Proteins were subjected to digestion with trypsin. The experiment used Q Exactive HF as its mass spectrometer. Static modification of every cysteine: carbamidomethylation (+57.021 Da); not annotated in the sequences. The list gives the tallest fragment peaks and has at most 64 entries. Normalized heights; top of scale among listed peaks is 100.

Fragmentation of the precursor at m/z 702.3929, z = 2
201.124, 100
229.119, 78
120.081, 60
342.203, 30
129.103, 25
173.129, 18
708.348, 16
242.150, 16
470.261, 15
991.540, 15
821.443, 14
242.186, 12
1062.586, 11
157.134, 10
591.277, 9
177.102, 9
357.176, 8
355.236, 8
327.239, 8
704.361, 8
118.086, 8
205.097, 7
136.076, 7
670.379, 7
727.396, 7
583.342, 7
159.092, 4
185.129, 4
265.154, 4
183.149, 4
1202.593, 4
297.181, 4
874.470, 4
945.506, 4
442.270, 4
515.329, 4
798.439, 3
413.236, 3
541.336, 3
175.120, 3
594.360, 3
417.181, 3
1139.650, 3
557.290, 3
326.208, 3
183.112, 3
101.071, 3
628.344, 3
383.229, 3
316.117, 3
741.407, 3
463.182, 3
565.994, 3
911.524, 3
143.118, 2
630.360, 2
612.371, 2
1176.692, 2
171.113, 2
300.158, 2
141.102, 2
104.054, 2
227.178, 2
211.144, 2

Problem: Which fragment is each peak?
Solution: y1 118.086; y2 265.154; y6 708.348; y7 821.443; y9 991.540; y10 1062.586; b2 229.119; b3 342.203; b4 413.236; b5 470.261; b6 583.342; b11 1139.650; a2 201.124; int(GI-CO) 143.118; int(LA-CO) 157.134; int(GI) 171.113; int(GF-CO) 177.102; int(LA) 185.129; int(GF) 205.097; int(IL) 227.178; int(LAG) 242.150; int(LK) 242.186; int(EEG) 316.117; int(ILAG) 355.236; int(EEGF) 463.182; imm F 120.081

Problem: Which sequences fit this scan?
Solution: DILAGILKEEGFV (99%)

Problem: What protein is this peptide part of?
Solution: 4-hydroxy-2-oxoglutarate aldolase, mitochondrial (DPMN_167859, A0A9D4F269), residues 171 to 183.

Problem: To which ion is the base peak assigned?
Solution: The m/z 201.124 peak is a2, meaning the first 2 residues (DI), charge 1+, minus CO.

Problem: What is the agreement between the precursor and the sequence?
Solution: With a calculated m/z of 702.3927, the error comes to +0.3 ppm.

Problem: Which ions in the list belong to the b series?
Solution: b2, b3, b4, b5, b6 and b11.